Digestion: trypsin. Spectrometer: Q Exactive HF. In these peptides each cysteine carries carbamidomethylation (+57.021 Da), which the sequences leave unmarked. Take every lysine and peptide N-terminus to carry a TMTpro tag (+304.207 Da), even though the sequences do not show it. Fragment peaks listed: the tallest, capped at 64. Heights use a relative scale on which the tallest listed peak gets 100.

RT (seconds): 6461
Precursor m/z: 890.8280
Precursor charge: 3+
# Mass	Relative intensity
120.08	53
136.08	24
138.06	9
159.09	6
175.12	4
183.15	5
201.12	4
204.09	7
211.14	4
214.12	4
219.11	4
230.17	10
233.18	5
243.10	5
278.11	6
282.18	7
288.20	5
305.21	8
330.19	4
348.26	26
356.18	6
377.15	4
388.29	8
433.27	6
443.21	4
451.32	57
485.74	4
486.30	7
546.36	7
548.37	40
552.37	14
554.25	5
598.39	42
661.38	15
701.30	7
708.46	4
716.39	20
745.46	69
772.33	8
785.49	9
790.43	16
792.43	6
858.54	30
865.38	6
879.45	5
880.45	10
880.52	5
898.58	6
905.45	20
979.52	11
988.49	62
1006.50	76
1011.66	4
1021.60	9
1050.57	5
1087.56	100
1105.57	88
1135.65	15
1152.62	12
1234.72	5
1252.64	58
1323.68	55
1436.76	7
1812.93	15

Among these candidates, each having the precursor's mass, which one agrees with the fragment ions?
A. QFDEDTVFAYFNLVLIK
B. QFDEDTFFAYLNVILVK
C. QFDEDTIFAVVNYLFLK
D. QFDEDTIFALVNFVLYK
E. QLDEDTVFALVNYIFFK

Choose E, QLDEDTVFALVNYIFFK.

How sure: 99%
Explained peaks:
b7-H2O 1087.56
b7 1105.57
b6 1006.50
y3 745.46
b6-H2O 988.49
b8 1252.64
y1 451.32
b9 1323.68
F immonium 120.08
y2 598.39
y4 858.54
Y immonium 136.08
b5 905.45
b4 790.43
b3 661.38
y6 1135.65
b13 1812.93
y5 1021.60
cleaved tag 305.21
b2 546.36
b10 1436.76
b1 433.27
int(NY) 278.11
y7 1234.72
int(VN) 214.12
int(TV) 201.12
int(FA) 219.11